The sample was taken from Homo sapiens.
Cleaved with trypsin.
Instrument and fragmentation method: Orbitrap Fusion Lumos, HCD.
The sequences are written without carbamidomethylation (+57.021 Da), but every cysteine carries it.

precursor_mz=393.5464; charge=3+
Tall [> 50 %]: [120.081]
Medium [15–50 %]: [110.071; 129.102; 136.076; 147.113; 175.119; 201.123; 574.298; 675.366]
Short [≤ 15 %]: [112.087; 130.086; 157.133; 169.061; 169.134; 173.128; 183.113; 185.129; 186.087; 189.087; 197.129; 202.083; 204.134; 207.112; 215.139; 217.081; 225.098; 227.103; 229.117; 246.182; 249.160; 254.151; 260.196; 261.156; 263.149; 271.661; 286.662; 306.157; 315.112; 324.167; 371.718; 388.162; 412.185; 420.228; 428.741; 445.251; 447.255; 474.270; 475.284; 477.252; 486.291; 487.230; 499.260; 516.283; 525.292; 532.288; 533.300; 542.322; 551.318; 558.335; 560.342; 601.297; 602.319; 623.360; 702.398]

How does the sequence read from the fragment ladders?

Neutral mass 1177.617 Da (precursor m/z 393.5464, 3+).

y ions read from the C-terminal end; the starting point is water plus a proton (19.018):
y1 147.113: +128.095 = K
y2 260.196: +113.083 = L/I
y3 420.228: +160.032 = C(+57.02)
y4 477.252: +57.024 = G
y5 574.298: +97.046 = P
y6 702.398: +128.100 = K
Intact peptide (MH+) less the final y ion: 476.23 = a stretch of undetermined residues

So far the sequence reads <476.23>KPGCLK, with masses in place of the unread parts. L = Leu or Ile.

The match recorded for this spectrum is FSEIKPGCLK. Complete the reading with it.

FSEI weighs 476.227, for the gap of 476.23.
Whole peptide: calculated 1177.617 Da, measured 1177.617.

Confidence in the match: very strong, 99%
Labelled peaks:
| m/z | ion |
|---|---|
| 120.081 | immonium F |
| 129.102 | y1-H2O |
| 130.086 | y1-NH3 |
| 147.113 | y1 |
| 207.112 | a2 |
| 260.196 | y2 |
| 315.112 | PGC internal |
| 420.228 | y3 |
| 477.252 | y4 |
| 516.283 | y9^2 |
| 574.298 | y5 |
| 702.398 | y6 |